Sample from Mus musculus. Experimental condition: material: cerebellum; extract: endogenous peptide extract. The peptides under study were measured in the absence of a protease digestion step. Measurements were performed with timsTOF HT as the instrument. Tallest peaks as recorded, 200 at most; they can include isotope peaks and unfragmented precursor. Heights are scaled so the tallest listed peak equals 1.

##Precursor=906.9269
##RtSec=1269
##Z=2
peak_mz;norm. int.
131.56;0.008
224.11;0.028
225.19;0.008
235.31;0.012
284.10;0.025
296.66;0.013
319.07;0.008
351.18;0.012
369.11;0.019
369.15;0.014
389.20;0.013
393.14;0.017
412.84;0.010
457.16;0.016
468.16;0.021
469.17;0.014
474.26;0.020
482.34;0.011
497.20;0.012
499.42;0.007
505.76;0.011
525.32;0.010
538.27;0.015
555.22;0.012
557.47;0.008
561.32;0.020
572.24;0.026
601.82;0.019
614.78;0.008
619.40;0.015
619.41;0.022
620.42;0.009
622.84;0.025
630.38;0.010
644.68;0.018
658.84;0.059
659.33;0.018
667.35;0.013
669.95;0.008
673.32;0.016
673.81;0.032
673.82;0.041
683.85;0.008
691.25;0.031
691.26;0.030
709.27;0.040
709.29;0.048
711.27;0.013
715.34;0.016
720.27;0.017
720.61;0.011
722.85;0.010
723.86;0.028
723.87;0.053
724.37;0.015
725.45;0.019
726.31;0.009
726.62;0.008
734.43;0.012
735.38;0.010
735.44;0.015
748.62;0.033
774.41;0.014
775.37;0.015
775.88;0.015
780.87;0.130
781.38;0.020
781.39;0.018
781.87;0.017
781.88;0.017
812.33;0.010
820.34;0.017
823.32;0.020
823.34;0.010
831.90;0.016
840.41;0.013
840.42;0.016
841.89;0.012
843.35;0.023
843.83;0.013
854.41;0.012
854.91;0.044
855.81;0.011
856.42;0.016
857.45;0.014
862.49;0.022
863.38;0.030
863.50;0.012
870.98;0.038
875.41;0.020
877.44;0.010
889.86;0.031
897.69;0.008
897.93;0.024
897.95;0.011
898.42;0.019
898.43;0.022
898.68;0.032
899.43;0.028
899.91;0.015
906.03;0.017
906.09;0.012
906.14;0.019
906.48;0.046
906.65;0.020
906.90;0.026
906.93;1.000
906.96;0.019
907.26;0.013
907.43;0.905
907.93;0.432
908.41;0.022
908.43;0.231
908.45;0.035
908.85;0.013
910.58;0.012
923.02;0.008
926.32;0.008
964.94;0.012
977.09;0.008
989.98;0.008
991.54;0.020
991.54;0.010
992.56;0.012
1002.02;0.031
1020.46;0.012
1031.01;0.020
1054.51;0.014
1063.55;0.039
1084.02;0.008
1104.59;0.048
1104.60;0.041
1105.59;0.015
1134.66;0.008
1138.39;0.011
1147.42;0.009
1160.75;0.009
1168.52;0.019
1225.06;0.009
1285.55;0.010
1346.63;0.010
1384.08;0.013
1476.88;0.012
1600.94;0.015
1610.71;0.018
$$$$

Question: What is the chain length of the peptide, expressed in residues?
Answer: Peptide length = 15 residues.

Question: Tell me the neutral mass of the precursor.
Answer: From (m/z − 1.00728) × 2 we get 1811.839 Da.

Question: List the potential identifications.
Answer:
  HVRLLDQQNPDEDFS: secure, 99%

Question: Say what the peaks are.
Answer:
ion	m/z
y4+	497.20
b5+	619.40
b11++	658.84
y6-H2O+	691.25
y6+	709.27
b6+	734.43
b13++	780.87
b13++ isotope	781.38
b13++ 2nd isotope	781.87
b13++ 2nd isotope	781.88
y7+	823.32
b14++	854.41
b7+	862.49
precursor-H2O++	897.93
precursor-NH3++	898.42
precursor++	906.93
precursor++ isotope	907.43
precursor++ 2nd isotope	907.93
precursor++ 3rd isotope	908.43
b9+	1104.59
b9+ isotope	1105.59

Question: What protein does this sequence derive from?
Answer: Adapter molecule crk (Crk, Q64010), residues 290 to 304.

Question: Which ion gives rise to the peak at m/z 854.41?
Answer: The ion b14++ gives the peak at m/z 854.41; it corresponds to the first 14 residues (HVRLLDQQNPDEDF), charge 2+.

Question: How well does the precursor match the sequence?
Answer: The theoretical m/z is 906.9292, which gives an error of -2.5 ppm.

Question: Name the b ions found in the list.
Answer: b5, b6, b7, b9, b11, b13 and b14.